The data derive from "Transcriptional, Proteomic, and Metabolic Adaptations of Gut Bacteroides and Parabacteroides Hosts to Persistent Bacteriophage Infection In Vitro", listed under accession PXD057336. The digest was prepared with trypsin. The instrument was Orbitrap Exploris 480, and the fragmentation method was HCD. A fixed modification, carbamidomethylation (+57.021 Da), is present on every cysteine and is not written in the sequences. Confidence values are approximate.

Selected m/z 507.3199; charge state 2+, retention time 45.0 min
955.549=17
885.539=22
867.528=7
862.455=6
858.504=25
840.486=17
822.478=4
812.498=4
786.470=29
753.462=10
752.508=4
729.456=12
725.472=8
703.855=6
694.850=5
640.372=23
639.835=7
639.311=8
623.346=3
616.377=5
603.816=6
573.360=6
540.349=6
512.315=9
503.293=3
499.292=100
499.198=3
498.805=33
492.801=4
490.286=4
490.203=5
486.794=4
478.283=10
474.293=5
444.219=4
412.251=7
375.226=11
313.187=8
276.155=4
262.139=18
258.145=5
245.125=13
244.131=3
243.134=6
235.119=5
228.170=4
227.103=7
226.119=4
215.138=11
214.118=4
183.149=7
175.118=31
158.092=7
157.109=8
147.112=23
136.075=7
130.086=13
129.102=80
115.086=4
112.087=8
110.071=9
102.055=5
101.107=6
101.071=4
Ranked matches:
  KVNVVVLDK (confidence 0.99)
Mods: none
Matched intensity: 37%
Bond coverage: 7 of 8
Neutral mass: 1012.625 Da
Residues the ladder does not order: N3-V4
Peak labels: 129.102: y1-H2O+; 498.805: precursor-NH3++; 786.470: y7+; 147.112: y1+; 885.539: y8+; 262.139: y2+; 130.086: y1-NH3+; 375.226: y3+; 313.187: int VNV; 867.528: b8+; 573.360: y5+; 101.107: a1+; 540.349: b5+; 474.293: y4+; 752.508: b7+; 228.170: b2+; 244.131: y2-H2O+
Likely also present: REILQISR [z=2] - 175.118: y1+; 503.293: y4+; 512.315: b4+; 616.377: y5+; 640.372: b5+; 729.456: y6+; 753.462: b6+; 858.504: y7+